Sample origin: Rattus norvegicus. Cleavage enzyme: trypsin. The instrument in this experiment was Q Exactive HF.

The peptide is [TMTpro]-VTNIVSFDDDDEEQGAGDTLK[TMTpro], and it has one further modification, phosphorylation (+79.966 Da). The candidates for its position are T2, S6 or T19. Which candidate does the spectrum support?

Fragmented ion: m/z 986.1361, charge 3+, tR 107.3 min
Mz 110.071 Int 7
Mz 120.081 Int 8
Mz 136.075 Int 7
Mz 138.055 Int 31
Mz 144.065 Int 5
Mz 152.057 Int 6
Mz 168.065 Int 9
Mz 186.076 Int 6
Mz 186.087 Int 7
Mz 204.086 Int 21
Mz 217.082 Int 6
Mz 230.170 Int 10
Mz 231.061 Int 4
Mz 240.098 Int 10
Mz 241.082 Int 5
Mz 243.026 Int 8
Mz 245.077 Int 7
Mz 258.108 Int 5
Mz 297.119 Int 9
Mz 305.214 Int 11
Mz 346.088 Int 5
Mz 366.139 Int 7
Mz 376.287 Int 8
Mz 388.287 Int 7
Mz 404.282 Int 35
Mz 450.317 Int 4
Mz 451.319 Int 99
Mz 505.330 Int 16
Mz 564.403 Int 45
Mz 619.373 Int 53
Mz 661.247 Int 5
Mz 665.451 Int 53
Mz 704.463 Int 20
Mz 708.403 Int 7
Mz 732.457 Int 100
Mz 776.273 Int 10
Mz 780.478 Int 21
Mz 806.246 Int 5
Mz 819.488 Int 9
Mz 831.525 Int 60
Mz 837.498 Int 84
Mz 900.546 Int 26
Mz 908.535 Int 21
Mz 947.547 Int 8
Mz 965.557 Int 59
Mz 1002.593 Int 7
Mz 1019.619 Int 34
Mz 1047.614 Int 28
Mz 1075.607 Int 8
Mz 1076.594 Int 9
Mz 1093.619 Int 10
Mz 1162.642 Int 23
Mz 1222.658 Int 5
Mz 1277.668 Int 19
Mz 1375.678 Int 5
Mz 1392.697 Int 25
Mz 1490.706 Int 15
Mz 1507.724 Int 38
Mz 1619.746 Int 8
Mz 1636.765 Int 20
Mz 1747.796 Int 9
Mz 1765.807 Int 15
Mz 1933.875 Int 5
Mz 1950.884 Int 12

Site = S6; peptide = [TMTpro]-VTNIVS[Phospho]FDDDDEEQGAGDTLK[TMTpro]. For b3+ at 619.373, b4+ at 732.457 and b5+ at 831.525, S6 gives a match and placement on T2 gives none. On the basis of y3+ at 665.451, y5+ at 837.498 and y7+ at 965.557, the site that fits is S6, not T19.

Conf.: 99%
Explained peaks: 120.08 -> imm. F | 186.09 -> internal QG | 217.08 -> internal DT | 231.06 -> internal DD | 240.10 -> internal EQ-H2O | 245.08 -> internal DE | 258.11 -> internal EQ | 305.21 -> cleaved tag | 346.09 -> internal DDD | 376.29 -> a1+ | 404.28 -> b1+ | 451.32 -> y1+ | 505.33 -> b2+ | 564.40 -> y2+ | 619.37 -> b3+ | 665.45 -> y3+ | 704.46 -> a4+ | 732.46 -> b4+ | 780.48 -> y4+ | 819.49 -> y5-H2O+ | 831.53 -> b5+ | 837.50 -> y5+ | 900.55 -> b6-H3PO4+ | 908.54 -> y6+ | 947.55 -> y7-H2O+ | 965.56 -> y7+ | 1047.61 -> b7-H3PO4+ | 1075.61 -> y8-H2O+ | 1076.59 -> y8-NH3+ | 1093.62 -> y8+ | 1162.64 -> b8-H3PO4+ | 1222.66 -> y9+ | 1277.67 -> b9-H3PO4+ | 1392.70 -> b10-H3PO4+ | 1507.72 -> b11-H3PO4+ | 1636.77 -> b12-H3PO4+ | 1765.81 -> b13-H3PO4+ | 1950.88 -> b15-H3PO4+